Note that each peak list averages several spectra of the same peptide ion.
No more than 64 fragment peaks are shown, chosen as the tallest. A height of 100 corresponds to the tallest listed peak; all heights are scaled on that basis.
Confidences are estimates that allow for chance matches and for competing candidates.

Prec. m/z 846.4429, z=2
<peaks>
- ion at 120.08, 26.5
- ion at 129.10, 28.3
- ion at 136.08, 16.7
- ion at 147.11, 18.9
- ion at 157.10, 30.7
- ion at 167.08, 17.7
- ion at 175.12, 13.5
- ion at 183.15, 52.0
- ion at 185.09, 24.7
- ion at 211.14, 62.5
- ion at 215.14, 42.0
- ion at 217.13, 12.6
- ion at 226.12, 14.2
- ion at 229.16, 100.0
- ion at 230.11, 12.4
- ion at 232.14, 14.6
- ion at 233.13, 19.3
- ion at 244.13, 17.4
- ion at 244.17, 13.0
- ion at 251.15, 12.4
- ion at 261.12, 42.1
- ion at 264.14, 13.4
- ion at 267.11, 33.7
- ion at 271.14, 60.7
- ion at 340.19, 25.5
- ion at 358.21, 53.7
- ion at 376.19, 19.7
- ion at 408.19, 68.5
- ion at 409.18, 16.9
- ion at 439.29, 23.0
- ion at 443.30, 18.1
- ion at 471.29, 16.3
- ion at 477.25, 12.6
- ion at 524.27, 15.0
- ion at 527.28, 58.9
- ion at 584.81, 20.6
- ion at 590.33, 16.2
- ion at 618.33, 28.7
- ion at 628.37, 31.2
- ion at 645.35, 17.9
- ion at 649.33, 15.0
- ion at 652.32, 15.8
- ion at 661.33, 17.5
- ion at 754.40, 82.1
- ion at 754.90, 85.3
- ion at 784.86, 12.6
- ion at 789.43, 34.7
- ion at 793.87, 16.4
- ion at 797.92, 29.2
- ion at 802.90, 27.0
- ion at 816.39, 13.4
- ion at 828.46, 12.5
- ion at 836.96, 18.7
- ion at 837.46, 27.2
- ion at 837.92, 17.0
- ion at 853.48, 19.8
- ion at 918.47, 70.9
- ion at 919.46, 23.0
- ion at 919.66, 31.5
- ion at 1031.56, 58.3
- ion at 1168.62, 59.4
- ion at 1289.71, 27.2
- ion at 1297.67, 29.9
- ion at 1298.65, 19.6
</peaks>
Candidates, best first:
- PSPLEHIEMLEQLR, 99%
Mods: none
Intensity explained: 37%
Bond coverage: 8 of 13
Protein's organism: Escherichia coli
Stretches of unproven order: P3-L4, M9-L13
Marked peaks: a2 157.10, b2-H2O 167.08, y1 175.12, b2 185.09, b3-H2O 264.14, internal PLE 340.19, internal PLEH 477.25, b5 524.27, y9^2+ 584.81, internal PLEHI 590.33, y10^2+ 649.33, b6 661.33, y12^2+ 754.40, y12^2+ isotope 754.90, y6 789.43, y13^2+ 797.92, p-NH3^2+ 837.92, y7 918.47, y7 isotope 919.46, y8 1031.56, y9 1168.62, y10 1297.67

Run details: Taxon: Escherichia coli. Fragmented by HCD.